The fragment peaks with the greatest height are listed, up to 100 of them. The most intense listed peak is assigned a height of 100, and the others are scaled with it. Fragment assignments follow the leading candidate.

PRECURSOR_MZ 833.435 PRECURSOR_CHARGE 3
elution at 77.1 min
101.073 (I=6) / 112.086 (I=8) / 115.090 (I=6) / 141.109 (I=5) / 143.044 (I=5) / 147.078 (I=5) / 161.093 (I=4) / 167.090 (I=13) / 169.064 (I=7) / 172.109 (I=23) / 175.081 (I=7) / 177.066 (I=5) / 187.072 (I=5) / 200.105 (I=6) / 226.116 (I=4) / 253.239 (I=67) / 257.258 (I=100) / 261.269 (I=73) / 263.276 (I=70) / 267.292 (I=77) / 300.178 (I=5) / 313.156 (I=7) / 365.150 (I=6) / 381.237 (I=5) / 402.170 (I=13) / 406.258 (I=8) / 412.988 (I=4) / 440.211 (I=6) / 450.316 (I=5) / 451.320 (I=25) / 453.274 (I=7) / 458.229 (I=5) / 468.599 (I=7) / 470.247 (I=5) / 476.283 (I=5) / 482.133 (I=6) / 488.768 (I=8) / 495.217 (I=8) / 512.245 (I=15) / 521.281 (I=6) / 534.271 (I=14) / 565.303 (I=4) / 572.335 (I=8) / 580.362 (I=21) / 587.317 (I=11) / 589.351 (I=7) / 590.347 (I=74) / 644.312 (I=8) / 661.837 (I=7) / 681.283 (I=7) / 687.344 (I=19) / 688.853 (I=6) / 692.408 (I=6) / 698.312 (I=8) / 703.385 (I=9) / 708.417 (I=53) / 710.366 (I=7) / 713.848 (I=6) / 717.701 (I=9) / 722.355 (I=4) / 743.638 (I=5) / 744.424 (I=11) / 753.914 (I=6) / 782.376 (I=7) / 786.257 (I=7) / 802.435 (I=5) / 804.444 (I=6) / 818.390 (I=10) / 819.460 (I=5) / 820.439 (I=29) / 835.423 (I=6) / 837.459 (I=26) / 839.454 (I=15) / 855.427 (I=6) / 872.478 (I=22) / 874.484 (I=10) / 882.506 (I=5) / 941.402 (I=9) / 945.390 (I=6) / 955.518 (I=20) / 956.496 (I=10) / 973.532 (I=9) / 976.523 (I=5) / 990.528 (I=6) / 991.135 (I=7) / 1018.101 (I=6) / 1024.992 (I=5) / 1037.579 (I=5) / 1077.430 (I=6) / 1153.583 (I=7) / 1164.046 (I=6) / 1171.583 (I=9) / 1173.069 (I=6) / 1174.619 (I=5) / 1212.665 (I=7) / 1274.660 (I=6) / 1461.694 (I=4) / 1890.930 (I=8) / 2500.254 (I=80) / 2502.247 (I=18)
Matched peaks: 406.258 -> b1; 451.320 -> y1; 512.245 -> internal PGQTQ; 572.335 -> b3-H2O; 580.362 -> y2; 590.347 -> b3; 708.417 -> y3; 744.424 -> b5; 819.460 -> y4-H2O; 820.439 -> y4-NH3; 837.459 -> y4; 872.478 -> b6; 955.518 -> b7-H2O; 956.496 -> b7-NH3; 973.532 -> b7; 1037.579 -> y6; 1461.694 -> b12; 1890.930 -> y15-H2O
Top hit: [+304.2071]-TPSPGQTQADSSSLEQEK[+304.2071]
Reliability: confident, 99%
Modifications: a TMTpro tag on the N-terminus and a TMTpro tag on K18
Calculated mass: 2497.2793 Da
Intensity explained: 26%
Backbone bonds with an ion: 10 of 17
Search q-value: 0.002
Termini: one end was not made by the enzyme
Order taken from the database: P2-S3, P4-G5, Q8-S12, S13-L14

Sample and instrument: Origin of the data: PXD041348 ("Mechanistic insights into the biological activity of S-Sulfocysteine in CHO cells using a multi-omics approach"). Species sampled: Cricetulus griseus. The sample: run type: fraction series; strain: CHO-K1 GS; material: cells; extract: tryptic peptides, high pH reversed-phase fraction; fraction: fraction 1. The peptides result from digestion with trypsin. Tandem mass spectra were obtained on timsTOF Pro.